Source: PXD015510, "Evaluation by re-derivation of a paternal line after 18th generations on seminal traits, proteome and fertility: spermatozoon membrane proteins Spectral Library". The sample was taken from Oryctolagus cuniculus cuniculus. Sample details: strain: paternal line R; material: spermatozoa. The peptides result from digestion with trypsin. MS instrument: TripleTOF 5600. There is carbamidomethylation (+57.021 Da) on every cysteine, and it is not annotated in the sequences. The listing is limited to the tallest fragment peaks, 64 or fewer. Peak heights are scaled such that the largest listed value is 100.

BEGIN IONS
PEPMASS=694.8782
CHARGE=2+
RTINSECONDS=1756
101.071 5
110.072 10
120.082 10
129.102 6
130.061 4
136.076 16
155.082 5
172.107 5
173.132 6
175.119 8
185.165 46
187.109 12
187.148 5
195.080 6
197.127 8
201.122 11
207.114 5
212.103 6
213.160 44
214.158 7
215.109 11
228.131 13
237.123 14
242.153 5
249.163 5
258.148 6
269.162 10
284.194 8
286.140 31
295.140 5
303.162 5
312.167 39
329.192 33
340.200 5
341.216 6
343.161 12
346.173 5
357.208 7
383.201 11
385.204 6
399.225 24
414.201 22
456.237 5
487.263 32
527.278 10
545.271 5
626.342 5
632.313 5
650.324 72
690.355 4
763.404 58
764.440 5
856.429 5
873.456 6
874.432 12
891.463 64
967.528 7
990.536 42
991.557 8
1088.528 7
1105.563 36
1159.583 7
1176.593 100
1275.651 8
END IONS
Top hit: VIADVRSRESSAV
Match confidence: 90%
Next best: nothing close
Formula: C57H101N19O21 | Intensity explained: 46% | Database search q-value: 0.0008 | Protein: Small ribosomal subunit protein eS7 (RPS7, A0A5F9DDF5) | Order not shown by the fragments: V1-I2, R6-V13
Ions assigned:
y11	1176.593
y8	891.463
a2	185.165
b2	213.160
y9	990.536
y10	1105.563
y9-NH3++	487.263
internal ADV	286.140
b4	399.225
y8-NH3	874.432
b3	284.194
y10-NH3	1088.528
y11-NH3	1159.583
y8-H2O	873.456
y3-H2O	258.148